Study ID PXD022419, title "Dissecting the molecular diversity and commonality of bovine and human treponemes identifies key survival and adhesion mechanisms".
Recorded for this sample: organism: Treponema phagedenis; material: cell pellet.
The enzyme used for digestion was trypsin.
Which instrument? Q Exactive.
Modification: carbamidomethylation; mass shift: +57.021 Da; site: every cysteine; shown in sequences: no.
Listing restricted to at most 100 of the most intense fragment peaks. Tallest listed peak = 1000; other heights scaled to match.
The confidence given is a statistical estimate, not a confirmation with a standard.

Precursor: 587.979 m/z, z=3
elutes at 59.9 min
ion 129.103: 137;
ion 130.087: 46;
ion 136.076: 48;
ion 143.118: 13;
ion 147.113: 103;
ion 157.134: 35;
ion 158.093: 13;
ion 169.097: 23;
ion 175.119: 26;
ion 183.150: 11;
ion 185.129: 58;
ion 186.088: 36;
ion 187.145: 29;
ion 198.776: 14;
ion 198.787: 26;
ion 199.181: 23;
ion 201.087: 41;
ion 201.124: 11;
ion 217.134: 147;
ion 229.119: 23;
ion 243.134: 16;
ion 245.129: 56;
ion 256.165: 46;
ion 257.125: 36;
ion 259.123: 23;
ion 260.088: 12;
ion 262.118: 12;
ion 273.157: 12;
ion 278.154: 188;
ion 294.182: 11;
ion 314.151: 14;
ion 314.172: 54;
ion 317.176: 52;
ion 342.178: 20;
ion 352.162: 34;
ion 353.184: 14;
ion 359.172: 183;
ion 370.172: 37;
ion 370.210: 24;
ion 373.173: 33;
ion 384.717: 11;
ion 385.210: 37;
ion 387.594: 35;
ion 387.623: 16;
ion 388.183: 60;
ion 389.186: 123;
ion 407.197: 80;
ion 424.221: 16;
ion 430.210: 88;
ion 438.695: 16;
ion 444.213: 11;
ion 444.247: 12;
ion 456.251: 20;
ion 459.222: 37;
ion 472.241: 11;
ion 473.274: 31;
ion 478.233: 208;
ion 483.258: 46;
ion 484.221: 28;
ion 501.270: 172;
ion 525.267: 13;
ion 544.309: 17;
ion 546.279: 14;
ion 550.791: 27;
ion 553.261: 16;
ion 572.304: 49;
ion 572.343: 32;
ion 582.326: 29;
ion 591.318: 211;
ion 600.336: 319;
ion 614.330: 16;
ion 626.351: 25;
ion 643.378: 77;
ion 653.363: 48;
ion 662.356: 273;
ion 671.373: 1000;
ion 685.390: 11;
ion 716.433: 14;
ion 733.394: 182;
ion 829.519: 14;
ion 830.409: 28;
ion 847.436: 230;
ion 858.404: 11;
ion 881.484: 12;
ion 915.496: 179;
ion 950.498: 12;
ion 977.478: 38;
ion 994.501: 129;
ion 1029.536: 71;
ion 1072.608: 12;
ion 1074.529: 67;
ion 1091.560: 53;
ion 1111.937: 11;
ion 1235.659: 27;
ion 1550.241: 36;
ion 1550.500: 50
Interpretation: KGSDLVAPFNAALAEMK (confident, 99%)
Modified residues: none; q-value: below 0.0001; Measured neutral mass: 1760.915 Da; Order taken from the database: K1-S3
Ions assigned:
ion	m/z
y1	147.113
y2	278.154
y3	407.197
y4	478.233
y5	591.318
y6	662.356
y7	733.394
y8	847.436
y8 2+	424.221
y9	994.501
y10	1091.560
y10 2+	546.279
b3	273.157
b4	388.183
b5	501.270
b6	600.336
b7	671.373
b8 2+	384.717
b9	915.496
b10	1029.536
b11 2+	550.791
y1-H2O	129.103
y1-NH3	130.087
y3-H2O	389.186
y8-NH3	830.409
y9-NH3	977.478
y10-NH3	1074.529
b2-NH3	169.097
b4-H2O	370.172
b5-H2O	483.258
b6-H2O	582.326
b7-H2O	653.363
a5	473.274
a6	572.343
a7	643.378
int. AL-CO	157.134
int. NA-CO	158.093
int. AL	185.129
int. NA	186.088
int. AE	201.087
int. DL-CO	201.124
int. PF-CO	217.134
int. DL	229.119
int. PF	245.129
int. AAL	256.165
int. NAA	257.125
int. GSD	260.088
int. FN	262.118
int. LAE	314.172
int. PFN	359.172
int. NAAL	370.210
int. GSDL	373.173
int. ALAE	385.210
int. APFN	430.210
int. PFNAAL	614.330